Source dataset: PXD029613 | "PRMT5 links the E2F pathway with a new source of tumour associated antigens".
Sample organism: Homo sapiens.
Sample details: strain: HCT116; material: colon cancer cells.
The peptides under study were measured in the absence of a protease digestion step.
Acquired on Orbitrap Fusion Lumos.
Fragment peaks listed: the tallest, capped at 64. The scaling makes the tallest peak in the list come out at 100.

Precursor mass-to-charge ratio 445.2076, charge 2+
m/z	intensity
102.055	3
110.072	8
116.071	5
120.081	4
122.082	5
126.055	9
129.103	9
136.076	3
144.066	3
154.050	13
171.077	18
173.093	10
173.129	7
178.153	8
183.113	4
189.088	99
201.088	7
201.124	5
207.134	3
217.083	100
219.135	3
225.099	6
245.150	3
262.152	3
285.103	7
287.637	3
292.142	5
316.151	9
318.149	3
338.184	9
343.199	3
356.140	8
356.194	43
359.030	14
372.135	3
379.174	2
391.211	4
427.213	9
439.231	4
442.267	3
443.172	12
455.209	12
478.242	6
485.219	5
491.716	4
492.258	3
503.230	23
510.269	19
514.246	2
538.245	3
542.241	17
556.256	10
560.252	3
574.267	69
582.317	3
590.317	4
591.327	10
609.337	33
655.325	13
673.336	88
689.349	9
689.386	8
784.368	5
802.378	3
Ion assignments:
219.14 y2+ +SL
356.19 y3+ +H
503.23 y4+ +M[+15.9949]
574.27 y5+ +A
287.64 y5++
673.34 y6+ +V
802.38 y7+ +E
217.08 b2+ +SE
316.15 b3+ +V
201.12 y2-H2O+
338.18 y3-H2O+
439.23 y4-CH4SO+
485.22 y4-H2O+
510.27 y5-CH4SO+
556.26 y5-H2O+
609.34 y6-CH4SO+
655.33 y6-H2O+
784.37 y7-H2O+
189.09 a2+
225.10 internal HS
285.10 internal M[+15.9949]H
318.15 internal VAM[+15.9949]
356.14 internal AM[+15.9949]H
372.14 internal M[+15.9949]HS
443.17 internal AM[+15.9949]HS
455.21 internal VAM[+15.9949]H
102.06 immonium E
110.07 immonium H
Suggested sequence: SEVAM[+15.9949]HSL (very high, 99%)
Formula: C36H60N10O14S | Calculated mass: 888.4011 Da | Organism: Homo sapiens | Measured neutral mass: 888.401 Da